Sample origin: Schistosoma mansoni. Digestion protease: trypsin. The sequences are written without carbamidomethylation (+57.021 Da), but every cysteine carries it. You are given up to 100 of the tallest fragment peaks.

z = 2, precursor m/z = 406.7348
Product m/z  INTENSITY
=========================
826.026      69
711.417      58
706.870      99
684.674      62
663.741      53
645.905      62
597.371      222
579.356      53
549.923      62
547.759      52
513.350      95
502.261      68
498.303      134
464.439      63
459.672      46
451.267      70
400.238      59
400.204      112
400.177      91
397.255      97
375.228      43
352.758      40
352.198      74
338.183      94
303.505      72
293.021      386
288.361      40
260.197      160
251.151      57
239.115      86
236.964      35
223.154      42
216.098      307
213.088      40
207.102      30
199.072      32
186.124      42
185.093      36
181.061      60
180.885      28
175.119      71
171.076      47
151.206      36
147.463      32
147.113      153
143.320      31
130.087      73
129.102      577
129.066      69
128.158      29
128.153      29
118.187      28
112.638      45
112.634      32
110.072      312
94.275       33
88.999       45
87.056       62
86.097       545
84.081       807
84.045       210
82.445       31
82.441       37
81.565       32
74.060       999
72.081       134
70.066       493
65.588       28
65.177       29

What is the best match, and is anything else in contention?
TNVTHLK (confidence 99%)

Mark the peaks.
74.06 a1, 84.08 imm(K-NH3), 129.10 y1-H2O, 86.10 imm(L/I), 110.07 imm(H), 216.10 b2, 597.37 y5, 260.20 y2, 147.11 y1, 498.30 y4, 72.08 imm(V), 397.26 y3, 338.18 int(VTH), 352.20 int(THL), 130.09 y1-NH3, 451.27 int(VTHL), 87.06 imm(N), 711.42 y6, 579.36 y5-H2O, 199.07 b2-NH3

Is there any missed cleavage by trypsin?
Missed sites: 0.

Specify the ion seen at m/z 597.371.
That peak, m/z 597.371, is y5: the last 5 residues (VTHLK), charge 1+.

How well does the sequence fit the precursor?
Theoretical m/z 406.7349; mass error -0.2 ppm.